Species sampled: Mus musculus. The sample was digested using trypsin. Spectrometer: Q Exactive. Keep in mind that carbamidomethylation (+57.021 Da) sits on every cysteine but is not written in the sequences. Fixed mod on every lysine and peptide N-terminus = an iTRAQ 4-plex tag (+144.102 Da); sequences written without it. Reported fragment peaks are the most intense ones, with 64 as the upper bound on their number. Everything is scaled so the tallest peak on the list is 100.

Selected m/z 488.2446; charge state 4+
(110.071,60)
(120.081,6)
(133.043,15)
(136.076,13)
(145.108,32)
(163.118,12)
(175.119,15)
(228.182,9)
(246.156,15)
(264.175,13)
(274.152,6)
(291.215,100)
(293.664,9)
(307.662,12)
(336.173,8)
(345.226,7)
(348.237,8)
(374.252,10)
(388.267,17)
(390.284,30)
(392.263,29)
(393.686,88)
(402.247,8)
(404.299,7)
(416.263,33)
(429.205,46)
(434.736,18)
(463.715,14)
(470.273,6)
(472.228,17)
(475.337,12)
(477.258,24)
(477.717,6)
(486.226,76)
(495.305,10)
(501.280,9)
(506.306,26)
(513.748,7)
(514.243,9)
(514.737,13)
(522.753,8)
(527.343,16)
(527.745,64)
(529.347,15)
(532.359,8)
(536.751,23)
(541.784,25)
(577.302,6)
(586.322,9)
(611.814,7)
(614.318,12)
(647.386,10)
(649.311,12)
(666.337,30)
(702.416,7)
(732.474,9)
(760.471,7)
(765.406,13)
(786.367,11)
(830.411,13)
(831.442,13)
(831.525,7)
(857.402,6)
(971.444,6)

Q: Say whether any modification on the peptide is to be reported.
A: No reportable modification.

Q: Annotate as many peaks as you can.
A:
291.215 → y1
392.263 → y2
506.306 → y3
666.337 → y4
765.406 → y5
477.258 → b3
614.318 → b4
307.662 → b4^2+
336.173 → b5^2+
786.367 → b6
393.686 → b6^2+
857.402 → b7
429.205 → b7^2+
971.444 → b8
486.226 → b8^2+
536.751 → b9^2+
374.252 → y2-18
649.311 → y4-17
477.717 → b8-17^2+
527.745 → b9-18^2+
586.322 → a4
110.071 → immonium H
120.081 → immonium F
133.043 → immonium C(cam)
145.108 → whole tag

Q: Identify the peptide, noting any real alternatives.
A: FNAHGDANTIVCNTK
Confidence: 90%

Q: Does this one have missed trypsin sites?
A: No.